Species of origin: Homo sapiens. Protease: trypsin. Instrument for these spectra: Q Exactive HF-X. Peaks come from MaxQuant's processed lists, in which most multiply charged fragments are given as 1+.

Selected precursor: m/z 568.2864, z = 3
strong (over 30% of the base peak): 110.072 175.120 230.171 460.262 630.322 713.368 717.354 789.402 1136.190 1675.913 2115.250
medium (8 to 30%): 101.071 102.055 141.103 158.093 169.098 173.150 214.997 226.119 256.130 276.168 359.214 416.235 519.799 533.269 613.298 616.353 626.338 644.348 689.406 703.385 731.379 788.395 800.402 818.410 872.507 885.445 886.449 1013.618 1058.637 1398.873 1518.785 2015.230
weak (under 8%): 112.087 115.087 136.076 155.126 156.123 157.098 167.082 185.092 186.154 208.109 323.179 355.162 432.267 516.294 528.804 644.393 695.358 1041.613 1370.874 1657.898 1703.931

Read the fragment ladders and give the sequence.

The uncharged mass of the precursor at m/z 568.2864 (3+) is 1701.837 Da.

y ladder (C-terminus first), start = water + proton (19.018):
y1 175.120: +156.102 = R
y2 276.168: +101.048 = T
y4 533.269: +257.101 = possibly A + W, or C(+57.02) + P, or E + Q
y5 630.322: +97.053 = P
y6 717.354: +87.032 = S
y7 788.395: +71.041 = A
y8 885.445: +97.050 = P
The gap from the last y ion to the whole peptide (MH+) is 817.40, which corresponds to a gap that this step does not resolve

Take a proton (1.007) as the start and read the b series from the N-terminus:
b1 359.214: +358.207 = E with the terminal +229.16
b2 460.262: +101.048 = T
b4 644.348: +184.086 = possibly P + S
b5 731.379: +87.031 = S
b6 818.410: +87.031 = S

Reading, N- to C-terminus: (+229.16)-ET<gap 184.086>SSPASP<gap 257.101>TR (unresolved stretches are given as masses).

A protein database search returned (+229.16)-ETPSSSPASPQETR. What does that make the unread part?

Gap 184.086 -> PS (184.085)
Gap 257.101 -> QE (257.101)
Whole peptide: calculated 1701.837 Da, measured 1701.837.

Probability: 99%
Labelled peaks:
mz,ion
101.071,immonium Q
102.055,immonium E
112.087,immonium R-NH3
141.103,internal PA-CO
157.098,internal PS-CO
158.093,y(1)-NH3
167.082,internal PS-H2O
169.098,internal PA
175.120,y(1)
185.092,internal PS
226.119,internal PQ
230.171,tag ion
256.130,internal SPA
276.168,y(2)
355.162,internal PQE
359.214,b(1)
432.267,a(2)
460.262,b(2)
533.269,y(4)
613.298,y(5)-NH3
616.353,a(4)
626.338,b(4)-H2O
630.322,y(5)
644.348,b(4)
703.385,a(5)
713.368,b(5)-H2O
717.354,y(6)
731.379,b(5)
788.395,y(7)
800.402,b(6)-H2O
818.410,b(6)
885.445,y(8)